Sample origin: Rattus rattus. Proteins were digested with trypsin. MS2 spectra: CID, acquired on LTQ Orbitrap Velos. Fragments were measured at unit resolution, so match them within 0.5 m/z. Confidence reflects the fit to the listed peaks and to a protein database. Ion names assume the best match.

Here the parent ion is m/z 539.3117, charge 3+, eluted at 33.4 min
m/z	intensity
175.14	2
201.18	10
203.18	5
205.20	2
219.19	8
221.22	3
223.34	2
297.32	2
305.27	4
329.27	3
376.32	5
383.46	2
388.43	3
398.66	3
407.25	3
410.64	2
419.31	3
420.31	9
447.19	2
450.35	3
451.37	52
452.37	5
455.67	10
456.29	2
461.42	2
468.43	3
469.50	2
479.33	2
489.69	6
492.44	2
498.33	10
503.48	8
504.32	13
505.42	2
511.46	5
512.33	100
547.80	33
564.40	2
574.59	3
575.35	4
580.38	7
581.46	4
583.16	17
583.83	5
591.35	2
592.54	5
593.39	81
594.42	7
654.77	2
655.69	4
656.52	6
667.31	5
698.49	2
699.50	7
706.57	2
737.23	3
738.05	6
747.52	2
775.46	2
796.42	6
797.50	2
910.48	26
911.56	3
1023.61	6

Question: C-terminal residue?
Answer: Lysine, symbol K.

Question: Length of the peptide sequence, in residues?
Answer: It contains 9 residues.

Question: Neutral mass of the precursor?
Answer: The expression (m/z − 1.00728) × 3 evaluates to 1614.913 Da.

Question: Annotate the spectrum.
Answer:
m/z 451.37: y1 +K[iTRAQ8plex]
m/z 593.39: y3 +AA
m/z 706.57: y4 +I
m/z 376.32: b1 +[iTRAQ8plex]-A
m/z 504.32: b2 +Q
m/z 667.31: b3 +Y
m/z 796.42: b4 +E
m/z 910.48: b5 +N
m/z 455.67: b5++
m/z 1023.61: b6 +I
m/z 512.33: b6++
m/z 547.80: b7++ +A
m/z 583.16: b8++ +A
m/z 452.37: y1 M+1
m/z 505.42: b2 M+1
m/z 594.42: y3 M+1
m/z 797.50: b4 M+1
m/z 911.56: b5 M+1

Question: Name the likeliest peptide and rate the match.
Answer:
- [iTRAQ8plex]-AQYENIAAK[iTRAQ8plex]	very high

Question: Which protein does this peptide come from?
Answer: Peripherin (Prph, P21807, Rattus norvegicus), residues 267 to 275; number of other genes with the same peptide: 1.